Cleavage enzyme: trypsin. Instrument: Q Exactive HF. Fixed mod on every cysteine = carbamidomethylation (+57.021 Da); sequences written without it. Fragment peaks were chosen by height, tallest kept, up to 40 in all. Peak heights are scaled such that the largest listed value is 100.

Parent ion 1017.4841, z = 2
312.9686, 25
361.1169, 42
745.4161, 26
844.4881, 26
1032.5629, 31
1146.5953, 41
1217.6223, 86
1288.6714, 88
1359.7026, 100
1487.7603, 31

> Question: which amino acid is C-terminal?
Arginine, written R.

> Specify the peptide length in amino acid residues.
It has 19 residues.

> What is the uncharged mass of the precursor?
M = (m/z − 1.00728) × 2 = 2032.954 Da.

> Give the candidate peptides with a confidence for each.
ACEWQAAANGMVGLESALR, probability 0.99

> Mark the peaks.
361.1169 is b3 | 745.4161 is y7 | 844.4881 is y8 | 1032.5629 is y10 | 1146.5953 is y11 | 1217.6223 is y12 | 1288.6714 is y13 | 1359.7026 is y14 | 1487.7603 is y15

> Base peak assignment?
Peak m/z 1359.7026 -> y14: the last 14 residues (AAANGMVGLESALR), charge 1+.

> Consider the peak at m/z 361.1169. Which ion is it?
At m/z 361.1169: b3, corresponding to the first 3 residues (ACE), charge 1+.

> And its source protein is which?
Dihydroorotase (pyrC, A0AAD3X5H9, Microbacterium maritypicum), residues 314 to 332 (other genes whose proteins hold it: 1).

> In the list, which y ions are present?
y7, y8, y10, y11, y12, y13, y14 and y15.